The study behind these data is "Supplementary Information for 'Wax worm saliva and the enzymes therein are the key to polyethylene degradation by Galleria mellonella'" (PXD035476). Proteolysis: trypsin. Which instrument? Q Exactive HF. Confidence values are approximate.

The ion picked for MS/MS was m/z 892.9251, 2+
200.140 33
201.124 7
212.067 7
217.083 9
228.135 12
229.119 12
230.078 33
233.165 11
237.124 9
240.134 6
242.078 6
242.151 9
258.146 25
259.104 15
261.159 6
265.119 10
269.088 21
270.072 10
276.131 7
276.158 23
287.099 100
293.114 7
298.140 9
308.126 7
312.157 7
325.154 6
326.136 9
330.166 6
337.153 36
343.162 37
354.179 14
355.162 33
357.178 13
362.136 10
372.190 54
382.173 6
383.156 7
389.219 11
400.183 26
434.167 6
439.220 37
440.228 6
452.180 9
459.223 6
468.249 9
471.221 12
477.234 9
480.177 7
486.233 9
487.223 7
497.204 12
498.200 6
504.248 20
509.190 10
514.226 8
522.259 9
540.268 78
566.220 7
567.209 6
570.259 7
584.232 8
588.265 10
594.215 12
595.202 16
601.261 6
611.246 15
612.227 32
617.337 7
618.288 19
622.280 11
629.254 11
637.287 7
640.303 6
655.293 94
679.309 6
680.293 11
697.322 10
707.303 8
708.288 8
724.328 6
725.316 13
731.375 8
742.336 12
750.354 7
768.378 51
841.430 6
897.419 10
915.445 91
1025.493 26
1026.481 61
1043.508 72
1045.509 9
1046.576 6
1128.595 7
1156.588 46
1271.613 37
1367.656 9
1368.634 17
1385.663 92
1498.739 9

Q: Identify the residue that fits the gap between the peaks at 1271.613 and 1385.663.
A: A residue mass of 114.043, that of asparagine (N), matches the observed gap of 114.050.

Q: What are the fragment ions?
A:
| m/z | ion |
|---|---|
| 200.14 | int. NI-CO |
| 201.12 | int. DI-CO |
| 217.08 | int. DT |
| 228.14 | int. NI |
| 229.12 | int. DI |
| 230.08 | int. DN |
| 233.17 | int. FI-CO |
| 237.12 | int. TY-CO |
| 242.15 | int. IQ |
| 258.15 | y2-H2O |
| 259.10 | a3 |
| 261.16 | int. FI |
| 265.12 | int. TY |
| 269.09 | b3-H2O |
| 270.07 | b3-NH3 |
| 276.16 | y2 |
| 287.10 | b3 |
| 293.11 | int. YE |
| 312.16 | int. IDT-H2O |
| 330.17 | int. IDT |
| 343.16 | int. DNI |
| 357.18 | int. DIQ |
| 372.19 | a4 |
| 382.17 | b4-H2O |
| 383.16 | b4-NH3 |
| 389.22 | int. IQF |
| 400.18 | b4 |
| 439.22 | y3 |
| 471.22 | int. NDIQ |
| 477.23 | int. FIDT |
| 486.23 | a5 |
| 497.20 | b5-NH3 |
| 504.25 | int. DIQF |
| 509.19 | int. DTYE |
| 514.23 | b5 |
| 522.26 | y8++ |
| 540.27 | y4 |
| 601.26 | a6 |
| 611.25 | b6-H2O |
| 612.23 | b6-NH3 |
| 629.25 | b6 |
| 637.29 | y5-H2O |
| 655.29 | y5 |
| 724.33 | b7-H2O |
| 725.32 | b7-NH3 |
| 742.34 | b7 |
| 768.38 | y6 |
| 915.45 | y7 |
| 1025.49 | y8-H2O |
| 1026.48 | y8-NH3 |
| 1043.51 | y8 |
| 1156.59 | y9 |
| 1271.61 | y10 |
| 1367.66 | y11-H2O |
| 1368.63 | y11-NH3 |
| 1385.66 | y11 |
| 1498.74 | y12 |

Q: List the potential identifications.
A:
1. GDNINDIQFIDTYEK 99%

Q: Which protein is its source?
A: Arylphorin (LOC113516268, Q24995), residues 325 to 339.

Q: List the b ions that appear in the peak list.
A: b3, b4, b5, b6 and b7.

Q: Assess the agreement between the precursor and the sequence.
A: With a calculated m/z of 892.9205, the error comes to +5.1 ppm.

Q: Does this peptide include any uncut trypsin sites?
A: None were missed.